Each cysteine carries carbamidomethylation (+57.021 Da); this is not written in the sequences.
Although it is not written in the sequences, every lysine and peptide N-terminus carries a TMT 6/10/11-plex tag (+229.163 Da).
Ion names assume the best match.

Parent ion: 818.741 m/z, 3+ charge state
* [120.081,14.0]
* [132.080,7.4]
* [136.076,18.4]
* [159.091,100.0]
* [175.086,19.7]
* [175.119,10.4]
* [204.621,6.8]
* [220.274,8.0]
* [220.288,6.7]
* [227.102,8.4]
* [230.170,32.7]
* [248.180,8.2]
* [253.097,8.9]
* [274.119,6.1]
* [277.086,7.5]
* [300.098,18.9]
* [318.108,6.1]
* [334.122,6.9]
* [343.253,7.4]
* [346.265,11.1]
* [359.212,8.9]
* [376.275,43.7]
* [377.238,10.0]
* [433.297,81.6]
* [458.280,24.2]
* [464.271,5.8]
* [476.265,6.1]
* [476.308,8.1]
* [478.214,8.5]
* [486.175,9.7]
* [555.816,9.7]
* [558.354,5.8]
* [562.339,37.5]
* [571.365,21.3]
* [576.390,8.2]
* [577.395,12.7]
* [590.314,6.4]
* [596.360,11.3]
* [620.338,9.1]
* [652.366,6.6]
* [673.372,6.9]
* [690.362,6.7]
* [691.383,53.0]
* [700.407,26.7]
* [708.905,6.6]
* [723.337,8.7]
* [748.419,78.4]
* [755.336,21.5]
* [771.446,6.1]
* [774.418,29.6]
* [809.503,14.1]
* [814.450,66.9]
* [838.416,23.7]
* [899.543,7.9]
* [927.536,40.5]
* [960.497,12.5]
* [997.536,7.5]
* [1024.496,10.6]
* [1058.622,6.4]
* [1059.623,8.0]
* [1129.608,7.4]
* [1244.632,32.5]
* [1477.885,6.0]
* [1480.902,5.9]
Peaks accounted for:
  376.275 y1+ +K
  433.297 y2+ +G
  562.339 y3+ +E
  691.383 y4+ +E
  838.416 y5+ +M(+15.99)
  1024.496 y6+ +W
  359.212 b1+ +E
  458.280 b2+ +V
  571.365 b3+ +I
  700.407 b4+ +E
  814.450 b5+ +N
  927.536 b6+ +I
  1129.608 b7+ +W(+15.99)
  1244.632 b8+ +D
  673.372 y4-H2O+
  774.418 y5-CH4SO+
  960.497 y6-CH4SO+
  755.336 y9-H2O++
  899.543 a6+
  277.086 internal M(+15.99)E
  318.108 internal W(+15.99)D
  334.122 internal WM(+15.99)
  159.091 W immonium
  230.170 intact tag
Suggested sequence: EVIENIW(+15.99)DWWM(+15.99)EEGK
How sure: strong
Next best: none
Formula: C107[13C]8H166N22[15N]2O33S
Monoisotopic mass: 2453.1979 Da
Explained intensity: 62%
Bond coverage: 14 of 14
Protein match: Dissimilatory-type sulfite reductase subunit alpha (dsrA, A0A6P1ZMT0)
Organism: Oceanidesulfovibrio marinus
Precursor neutral mass: 2453.201 Da
Order not fixed by the main ion series: none

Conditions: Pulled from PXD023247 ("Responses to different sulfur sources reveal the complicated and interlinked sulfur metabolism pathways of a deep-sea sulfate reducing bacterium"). The sample was prepared from Oceanidesulfovibrio marinus. Sample details: run type: fraction series; strain: CS1; material: cells. Proteins were proteolysed with trypsin. Acquisition details: instrument Q Exactive Plus, fragmentation HCD.